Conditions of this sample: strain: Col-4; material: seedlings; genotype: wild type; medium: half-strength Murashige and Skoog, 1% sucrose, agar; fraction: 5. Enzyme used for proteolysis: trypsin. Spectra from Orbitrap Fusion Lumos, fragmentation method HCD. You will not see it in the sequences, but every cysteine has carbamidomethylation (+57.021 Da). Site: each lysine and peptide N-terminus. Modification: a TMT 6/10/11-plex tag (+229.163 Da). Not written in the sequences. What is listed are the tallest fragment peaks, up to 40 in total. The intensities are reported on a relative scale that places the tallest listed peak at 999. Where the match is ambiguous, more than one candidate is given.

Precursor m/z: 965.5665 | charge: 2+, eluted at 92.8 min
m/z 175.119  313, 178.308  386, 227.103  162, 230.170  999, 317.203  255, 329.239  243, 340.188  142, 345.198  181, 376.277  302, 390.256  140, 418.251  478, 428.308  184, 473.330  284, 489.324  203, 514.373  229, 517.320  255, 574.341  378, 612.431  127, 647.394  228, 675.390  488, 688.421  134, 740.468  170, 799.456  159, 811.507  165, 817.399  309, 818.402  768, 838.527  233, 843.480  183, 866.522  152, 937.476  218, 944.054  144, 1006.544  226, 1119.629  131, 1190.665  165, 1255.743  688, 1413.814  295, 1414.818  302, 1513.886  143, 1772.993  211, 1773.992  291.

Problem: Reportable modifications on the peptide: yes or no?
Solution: No modifications to list.

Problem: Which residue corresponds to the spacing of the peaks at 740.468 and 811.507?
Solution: The step is 71.039; alanine (A) has residue mass 71.037 and matches it.

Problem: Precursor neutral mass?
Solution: The expression (m/z − 1.00728) × 2 evaluates to 1929.118 Da.

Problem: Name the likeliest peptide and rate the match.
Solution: STVGTPAYIAPEILLR - 0.99

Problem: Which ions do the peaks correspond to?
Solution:
- 175.119: y1 +R
- 514.373: y4 +ILL
- 740.468: y6 +PE
- 811.507: y7 +A
- 1255.743: y11
- 1413.814: y13 +GT
- 317.203: b1 +S
- 418.251: b2 +T
- 517.320: b3 +V
- 574.341: b4 +G
- 675.390: b5 +T
- 843.480: b7 +PA
- 1006.544: b8 +Y
- 1119.629: b9 +I
- 1190.665: b10 +A
- 390.256: a2
- 489.324: a3
- 647.394: a5
- 227.103: PE internal
- 340.188: PEI internal
- 230.170: intact tag
- 1414.818: y13 isotope

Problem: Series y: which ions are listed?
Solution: y1, y4, y6, y7, y11 and y13.